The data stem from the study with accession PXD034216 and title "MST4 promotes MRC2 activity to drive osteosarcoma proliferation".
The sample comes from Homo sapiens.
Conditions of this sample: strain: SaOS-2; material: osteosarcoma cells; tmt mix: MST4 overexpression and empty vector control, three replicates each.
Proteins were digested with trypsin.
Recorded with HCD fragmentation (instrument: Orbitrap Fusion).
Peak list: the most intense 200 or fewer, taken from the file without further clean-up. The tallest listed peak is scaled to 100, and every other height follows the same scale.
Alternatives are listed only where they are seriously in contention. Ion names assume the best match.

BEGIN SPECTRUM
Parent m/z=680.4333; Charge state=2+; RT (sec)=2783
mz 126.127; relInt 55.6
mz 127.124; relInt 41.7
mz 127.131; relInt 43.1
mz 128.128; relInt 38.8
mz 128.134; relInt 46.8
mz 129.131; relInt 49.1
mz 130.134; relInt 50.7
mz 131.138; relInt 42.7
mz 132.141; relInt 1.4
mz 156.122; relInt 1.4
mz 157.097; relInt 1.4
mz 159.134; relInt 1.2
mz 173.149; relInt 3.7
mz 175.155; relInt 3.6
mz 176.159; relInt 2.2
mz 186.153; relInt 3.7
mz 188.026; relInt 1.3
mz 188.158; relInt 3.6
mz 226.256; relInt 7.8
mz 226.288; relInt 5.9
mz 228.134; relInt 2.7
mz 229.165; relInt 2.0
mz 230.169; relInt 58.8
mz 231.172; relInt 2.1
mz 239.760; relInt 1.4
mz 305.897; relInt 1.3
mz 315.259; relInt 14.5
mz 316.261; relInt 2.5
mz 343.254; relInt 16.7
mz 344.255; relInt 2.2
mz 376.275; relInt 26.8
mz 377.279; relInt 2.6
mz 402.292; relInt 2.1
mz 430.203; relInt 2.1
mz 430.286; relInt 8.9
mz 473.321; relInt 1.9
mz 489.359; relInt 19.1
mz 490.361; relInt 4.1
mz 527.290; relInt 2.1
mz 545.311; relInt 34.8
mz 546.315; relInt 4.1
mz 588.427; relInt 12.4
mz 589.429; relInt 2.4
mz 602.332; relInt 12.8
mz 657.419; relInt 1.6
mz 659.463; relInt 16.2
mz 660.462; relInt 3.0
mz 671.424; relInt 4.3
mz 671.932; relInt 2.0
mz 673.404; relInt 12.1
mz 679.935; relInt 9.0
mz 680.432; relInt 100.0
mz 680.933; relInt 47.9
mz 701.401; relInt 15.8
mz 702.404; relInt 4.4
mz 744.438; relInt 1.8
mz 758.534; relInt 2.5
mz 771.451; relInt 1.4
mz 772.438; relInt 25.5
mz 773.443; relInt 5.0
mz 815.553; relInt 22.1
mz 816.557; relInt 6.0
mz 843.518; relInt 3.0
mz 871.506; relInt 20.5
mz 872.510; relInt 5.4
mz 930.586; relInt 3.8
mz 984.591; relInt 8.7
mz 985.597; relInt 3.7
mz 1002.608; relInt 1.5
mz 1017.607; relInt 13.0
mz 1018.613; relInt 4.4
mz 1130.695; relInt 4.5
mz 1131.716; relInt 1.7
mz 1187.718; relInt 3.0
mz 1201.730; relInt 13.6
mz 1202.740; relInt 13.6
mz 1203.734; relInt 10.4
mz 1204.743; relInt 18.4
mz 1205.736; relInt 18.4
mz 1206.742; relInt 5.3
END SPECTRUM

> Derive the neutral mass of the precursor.
From (m/z − 1.00728) × 2 we get 1358.852 Da.

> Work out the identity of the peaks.
376.275 y1 +K(+229.16) | 489.359 y2 +L | 588.427 y3 +V | 659.463 y4 +A | 758.534 y5 +V | 815.553 y6 +G | 930.586 y7 +D | 1017.607 y8 +S | 343.254 b1 +(+229.16)-L | 430.286 b2 +S | 545.311 b3 +D | 602.332 b4 +G | 701.401 b5 +V | 772.438 b6 +A | 871.506 b7 +V | 984.591 b8 +L | 315.259 a1 | 402.292 a2 | 673.404 a5 | 744.438 a6 | 671.424 precursor-H2O++ | 680.432 precursor++ | 157.097 int GV | 228.134 int GVA | 230.169 intact tag | 126.127 tag reporter | 127.124 tag reporter | 127.131 tag reporter | 128.128 tag reporter | 128.134 tag reporter | 129.131 tag reporter | 130.134 tag reporter | 131.138 tag reporter | 132.141 tag reporter 13C | 231.172 intact tag 13C | 316.261 a1 13C | 344.255 b1 13C | 377.279 y1 13C | 490.361 y2 13C | 546.315 b3 13C | 589.429 y3 13C | 660.462 y4 13C | 680.933 precursor++ 13C | 702.404 b5 13C | 773.443 b6 13C | 816.557 y6 13C | 872.510 b7 13C | 985.597 b8 13C | 1018.613 y8 13C

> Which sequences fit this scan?
(+229.16)-LSDGVAVLK(+229.16), very high, 99%

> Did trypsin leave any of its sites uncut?
Count: 0.

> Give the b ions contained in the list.
b1, b2, b3, b4, b5, b6, b7 and b8.